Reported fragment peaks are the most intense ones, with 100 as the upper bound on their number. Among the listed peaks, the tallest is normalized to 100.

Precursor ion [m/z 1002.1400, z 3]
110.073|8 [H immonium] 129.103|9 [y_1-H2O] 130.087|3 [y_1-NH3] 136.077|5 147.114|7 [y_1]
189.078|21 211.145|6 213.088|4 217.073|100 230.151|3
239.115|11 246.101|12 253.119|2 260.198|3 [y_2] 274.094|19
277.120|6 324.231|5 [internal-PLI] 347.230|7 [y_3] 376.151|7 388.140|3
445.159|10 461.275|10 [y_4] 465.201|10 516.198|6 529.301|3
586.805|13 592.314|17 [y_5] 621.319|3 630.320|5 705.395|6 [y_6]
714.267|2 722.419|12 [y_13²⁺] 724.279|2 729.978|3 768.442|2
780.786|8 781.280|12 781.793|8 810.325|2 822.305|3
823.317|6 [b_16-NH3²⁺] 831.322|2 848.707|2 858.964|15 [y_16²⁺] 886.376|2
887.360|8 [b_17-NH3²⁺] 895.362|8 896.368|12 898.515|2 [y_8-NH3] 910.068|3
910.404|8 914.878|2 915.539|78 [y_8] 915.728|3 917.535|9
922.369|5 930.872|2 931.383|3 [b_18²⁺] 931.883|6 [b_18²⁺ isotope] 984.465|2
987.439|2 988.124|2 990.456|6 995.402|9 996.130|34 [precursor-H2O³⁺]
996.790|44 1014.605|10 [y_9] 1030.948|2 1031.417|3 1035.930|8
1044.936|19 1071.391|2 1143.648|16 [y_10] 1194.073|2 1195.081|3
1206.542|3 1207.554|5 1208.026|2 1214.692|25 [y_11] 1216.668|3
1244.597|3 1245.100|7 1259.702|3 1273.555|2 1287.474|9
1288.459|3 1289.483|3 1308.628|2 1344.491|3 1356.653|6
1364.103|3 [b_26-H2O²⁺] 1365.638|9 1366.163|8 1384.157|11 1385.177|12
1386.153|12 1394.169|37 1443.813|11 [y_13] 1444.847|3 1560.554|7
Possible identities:
* TGNGATC[+57.0215]LTHC[+57.0215]DGTDTKAEVPLIMNSIK (confidence 0.90)
Mods: carbamidomethylation on C7 and carbamidomethylation on C11; Formula: C123H206N36O45S3; Share of listed intensity explained: 33%; Bond coverage: 12 of 27; Source protein: Protein N-terminal asparagine amidohydrolase (NTAN1, Q96AB6); Organism: Homo sapiens; Observed mass: 3003.398 Da; Residues whose order the peaks leave open: T1-D12, G13-D15, T16-K17, P21-L22

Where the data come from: The origin of the sample is Homo sapiens. The technique used to fragment the peptides was HCD.